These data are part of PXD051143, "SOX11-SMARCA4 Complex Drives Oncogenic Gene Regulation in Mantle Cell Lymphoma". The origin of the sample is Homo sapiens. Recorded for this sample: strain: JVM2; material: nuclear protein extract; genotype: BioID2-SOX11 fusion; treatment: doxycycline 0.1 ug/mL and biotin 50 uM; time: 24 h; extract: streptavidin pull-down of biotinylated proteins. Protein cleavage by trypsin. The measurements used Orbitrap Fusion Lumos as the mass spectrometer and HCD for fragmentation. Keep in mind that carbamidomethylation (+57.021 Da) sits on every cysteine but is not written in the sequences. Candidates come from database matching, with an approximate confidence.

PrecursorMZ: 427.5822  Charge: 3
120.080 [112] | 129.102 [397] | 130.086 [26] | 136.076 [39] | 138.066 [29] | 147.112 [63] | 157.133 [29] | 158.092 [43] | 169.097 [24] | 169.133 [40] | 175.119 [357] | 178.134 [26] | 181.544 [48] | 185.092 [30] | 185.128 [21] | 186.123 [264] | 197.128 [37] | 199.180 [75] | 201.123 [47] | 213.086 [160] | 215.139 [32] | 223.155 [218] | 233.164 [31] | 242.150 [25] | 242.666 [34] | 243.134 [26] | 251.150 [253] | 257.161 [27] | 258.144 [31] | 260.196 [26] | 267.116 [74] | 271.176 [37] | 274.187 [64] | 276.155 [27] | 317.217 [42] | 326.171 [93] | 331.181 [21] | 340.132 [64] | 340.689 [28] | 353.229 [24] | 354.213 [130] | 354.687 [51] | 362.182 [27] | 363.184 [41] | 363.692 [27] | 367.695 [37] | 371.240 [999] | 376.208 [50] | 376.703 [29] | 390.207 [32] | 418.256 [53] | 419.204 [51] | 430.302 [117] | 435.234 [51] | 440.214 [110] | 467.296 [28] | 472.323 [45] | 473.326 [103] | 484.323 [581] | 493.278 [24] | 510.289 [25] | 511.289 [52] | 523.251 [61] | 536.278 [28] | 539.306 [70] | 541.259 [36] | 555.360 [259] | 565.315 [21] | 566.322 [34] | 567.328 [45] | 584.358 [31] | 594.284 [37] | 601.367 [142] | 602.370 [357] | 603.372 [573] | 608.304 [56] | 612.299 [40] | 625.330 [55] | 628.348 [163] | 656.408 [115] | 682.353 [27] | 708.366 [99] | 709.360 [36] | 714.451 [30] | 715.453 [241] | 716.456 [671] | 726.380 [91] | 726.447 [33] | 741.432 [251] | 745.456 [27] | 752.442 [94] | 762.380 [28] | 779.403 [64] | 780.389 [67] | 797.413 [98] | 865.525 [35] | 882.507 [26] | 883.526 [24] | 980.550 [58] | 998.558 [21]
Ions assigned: 157.13 is internal-AL-CO; 158.09 is y1-NH3; 169.10 is b2-NH3; 169.13 is internal-PV-CO; 175.12 is y1; 185.09 is internal-PD-CO; 185.13 is internal-AL; 186.12 is b2; 197.13 is internal-PV; 213.09 is internal-PD; 242.67 is y4++; 257.16 is y2-NH3; 274.19 is y2; 326.17 is internal-PDL; 353.23 is y3-H2O; 354.21 is y3-NH3; 354.69 is b7-H2O++; 363.69 is b7++; 371.24 is y3; 390.21 is b8-H2O++; 440.21 is internal-PDLN; 467.30 is y4-NH3; 484.32 is y4; 493.28 is b5-H2O; 511.29 is b5; 539.31 is y10-H2O++; 541.26 is internal-PDLNT; 555.36 is y5; 608.30 is b6-NH3; 612.30 is internal-PDLNTA; 625.33 is b6; 656.41 is y6; 708.37 is b7-H2O; 726.38 is b7; 752.44 is y7-H2O; 779.40 is b8-H2O; 780.39 is b8-NH3; 797.41 is b8; 865.53 is y8-H2O; 980.55 is y9-H2O; 998.56 is y9
What it could be:
1. GKPDLNTALPVR (confidence 99%)
Modifications: none
Theoretical neutral mass: 1279.7248 Da
Error: -0.0 ppm
Cleavages seen: 9 of 11
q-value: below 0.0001
Taxon: Homo sapiens
Order not fixed by the main ion series: G1-K2, D4-L5